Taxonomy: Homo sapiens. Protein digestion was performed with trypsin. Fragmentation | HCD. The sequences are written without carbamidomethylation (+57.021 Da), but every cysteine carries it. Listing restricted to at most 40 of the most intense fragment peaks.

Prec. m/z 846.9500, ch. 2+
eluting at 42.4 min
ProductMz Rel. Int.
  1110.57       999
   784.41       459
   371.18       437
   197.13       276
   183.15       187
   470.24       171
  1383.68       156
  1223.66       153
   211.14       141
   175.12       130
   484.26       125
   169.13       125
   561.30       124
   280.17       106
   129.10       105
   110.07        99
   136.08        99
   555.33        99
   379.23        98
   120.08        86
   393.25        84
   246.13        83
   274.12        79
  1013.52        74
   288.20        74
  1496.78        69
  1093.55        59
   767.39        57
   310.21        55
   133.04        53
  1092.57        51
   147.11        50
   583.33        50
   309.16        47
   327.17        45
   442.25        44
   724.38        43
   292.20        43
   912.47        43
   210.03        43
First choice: VPICLPTQPGPATWR, probability 0.99
Mods: only the fixed ones
Molecular formula: C77H121N21O20S
Mass error: +2.2 ppm
Share of listed intensity explained: 81%
Species: Homo sapiens
Order not fixed by the main ion series: V1-P2, P9-W14
Marked peaks:
m/z 175.12: y1
m/z 784.41: y7
m/z 912.47: y8
m/z 1013.52: y9
m/z 1110.57: y10
m/z 1223.66: y11
m/z 1383.68: y12
m/z 1496.78: y13
m/z 197.13: b2
m/z 310.21: b3
m/z 470.24: b4
m/z 583.33: b5
m/z 767.39: y7-NH3
m/z 1092.57: y10-H2O
m/z 1093.55: y10-NH3
m/z 292.20: b3-H2O
m/z 169.13: a2
m/z 442.25: a4
m/z 555.33: a5
m/z 183.15: internal PI-CO
m/z 211.14: internal PI
m/z 246.13: internal IC-CO
m/z 274.12: internal IC
m/z 309.16: internal PTQ-H2O
m/z 327.17: internal PTQ
m/z 371.18: internal PIC
m/z 484.26: internal PICL
m/z 133.04: immonium C(cam)